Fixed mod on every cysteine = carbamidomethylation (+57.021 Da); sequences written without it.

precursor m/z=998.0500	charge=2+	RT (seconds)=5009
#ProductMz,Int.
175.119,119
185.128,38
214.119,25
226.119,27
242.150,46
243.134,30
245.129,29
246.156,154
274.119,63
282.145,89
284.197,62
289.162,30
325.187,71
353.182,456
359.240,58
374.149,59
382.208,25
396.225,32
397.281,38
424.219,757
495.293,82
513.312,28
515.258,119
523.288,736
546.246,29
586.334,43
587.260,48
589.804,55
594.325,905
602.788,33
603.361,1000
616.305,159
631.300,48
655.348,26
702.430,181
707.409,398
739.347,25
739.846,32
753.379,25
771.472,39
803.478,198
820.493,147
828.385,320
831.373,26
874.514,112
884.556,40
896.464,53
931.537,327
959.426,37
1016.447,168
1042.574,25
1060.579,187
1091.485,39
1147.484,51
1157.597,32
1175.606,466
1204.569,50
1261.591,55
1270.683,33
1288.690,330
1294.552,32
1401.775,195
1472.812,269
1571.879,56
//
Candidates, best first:
1. [Gln->pyro-Glu]-QVAAAVALLDEGATVPFIAR (99%)
Calculated mass: 1994.0837 Da; Error: +0.9 ppm; Matched intensity: 81%; Cleavages seen: 16 of 19; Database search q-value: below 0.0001; Protein: Transcriptional accessory protein (tex, Q0KBQ7); Taxon: Cupriavidus necator; Residues the ladder does not order: Q1-A3, P16-F17
Peak assignments: 175.119 y1, 246.156 y2, 359.240 y3, 603.361 y5, 702.430 y6, 803.478 y7, 874.514 y8, 931.537 y9, 1060.579 y10, 1175.606 y11, 1288.690 y12, 1401.775 y13, 1472.812 y14, 1571.879 y15, 282.145 b3, 353.182 b4, 424.219 b5, 523.288 b6, 594.325 b7, 707.409 b8, 820.493 b9, 586.334 y5-NH3, 1042.574 y10-H2O, 1157.597 y11-H2O, 1270.683 y12-H2O, 325.187 a4, 396.225 a5, 495.293 a6, 185.128 internal AL, 214.119 internal AAA, 242.150 internal VAA, 245.129 internal PF, 284.197 internal VAL, 397.281 internal VALL

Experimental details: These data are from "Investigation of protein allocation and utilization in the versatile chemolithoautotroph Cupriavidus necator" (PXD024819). Sample organism: Cupriavidus necator H16. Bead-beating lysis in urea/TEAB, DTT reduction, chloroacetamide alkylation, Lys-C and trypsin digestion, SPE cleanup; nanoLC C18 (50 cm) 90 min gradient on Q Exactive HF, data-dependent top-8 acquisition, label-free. Conditions of this sample: strain: H16 (DSM 428); genome: GCA_000009285.2; material: whole cells; setting: chemostat steady state; medium: minimal medium, ammonium limitation (fructose carbon source); dilution rate: 0.20 per hour. Protease used: trypsin. Measured on Q Exactive HF (HCD).